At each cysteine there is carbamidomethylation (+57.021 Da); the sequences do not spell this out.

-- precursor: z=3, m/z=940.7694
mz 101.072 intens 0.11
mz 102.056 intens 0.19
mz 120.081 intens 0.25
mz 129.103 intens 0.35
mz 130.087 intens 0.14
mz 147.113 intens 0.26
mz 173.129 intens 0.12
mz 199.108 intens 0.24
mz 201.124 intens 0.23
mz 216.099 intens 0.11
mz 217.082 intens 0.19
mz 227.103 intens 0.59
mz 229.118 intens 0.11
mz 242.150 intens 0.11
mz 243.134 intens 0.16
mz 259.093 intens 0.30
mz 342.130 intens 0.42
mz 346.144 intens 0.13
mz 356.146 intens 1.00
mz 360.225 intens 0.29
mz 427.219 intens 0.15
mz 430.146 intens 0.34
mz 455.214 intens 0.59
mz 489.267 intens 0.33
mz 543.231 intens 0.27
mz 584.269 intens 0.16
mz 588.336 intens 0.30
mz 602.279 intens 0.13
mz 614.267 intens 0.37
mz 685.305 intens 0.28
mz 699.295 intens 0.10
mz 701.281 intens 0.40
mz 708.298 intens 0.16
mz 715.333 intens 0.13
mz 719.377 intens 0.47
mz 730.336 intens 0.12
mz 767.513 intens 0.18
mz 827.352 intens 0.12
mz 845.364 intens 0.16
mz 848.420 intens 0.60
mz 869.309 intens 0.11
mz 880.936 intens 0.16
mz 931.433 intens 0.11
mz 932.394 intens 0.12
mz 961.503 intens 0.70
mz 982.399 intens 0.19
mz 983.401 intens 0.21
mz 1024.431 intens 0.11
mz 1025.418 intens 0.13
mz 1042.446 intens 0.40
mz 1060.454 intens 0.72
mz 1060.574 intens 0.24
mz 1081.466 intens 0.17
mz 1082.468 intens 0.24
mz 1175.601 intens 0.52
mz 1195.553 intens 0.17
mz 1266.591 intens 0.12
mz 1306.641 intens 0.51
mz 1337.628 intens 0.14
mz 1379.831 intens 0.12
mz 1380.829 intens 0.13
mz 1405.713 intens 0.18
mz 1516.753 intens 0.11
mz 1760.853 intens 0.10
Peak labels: 147.113 y(1) +K, 360.225 y(3) +NV, 489.267 y(4) +E, 588.336 y(5) +V, 719.377 y(6) +M, 848.420 y(7) +E, 961.503 y(8) +L, 1060.574 y(9) +V, 1175.601 y(10) +D, 1306.641 y(11) +M, 1405.713 y(12) +V, 1760.853 y(15) +PEE, 880.936 y(15)(2+), 217.082 b(2) +ES, 602.279 b(5) +EKQ, 730.336 b(6) +Q, 845.364 b(7) +D, 932.394 b(8) +S, 1060.454 b(9) +Q, 708.298 b(12)(2+) +PEE, 129.103 y(1)-H2O, 130.087 y(1)-NH3, 1516.753 y(13)-H2O, 1337.628 y(23)-NH3(2+), 584.269 b(5)-H2O, 827.352 b(7)-H2O, 1042.446 b(9)-H2O, 699.295 b(12)-H2O(2+), 102.056 a(1), 199.108 PE-CO internal, 201.124 EV-CO internal, 216.099 SQ internal, 227.103 PE internal, 229.118 EV internal, 243.134 LE internal, 259.093 EE internal, 346.144 VMD internal, 356.146 PEE internal, 455.214 PEEV internal, 701.281 PEEVMD internal, 101.072 immonium Q
Possible peptides:
- ESEKQQDSQPEEVMDVLEMVENVK | 0.99
Theoretical neutral mass: 2819.2841 Da | Mass error: +0.8 ppm | Cleavages seen: 17 of 23

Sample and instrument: Origin (species): Homo sapiens. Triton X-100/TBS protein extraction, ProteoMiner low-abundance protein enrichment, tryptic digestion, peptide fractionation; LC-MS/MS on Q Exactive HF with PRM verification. Enzymatic digestion was performed using trypsin. The experiment used HCD for fragmentation.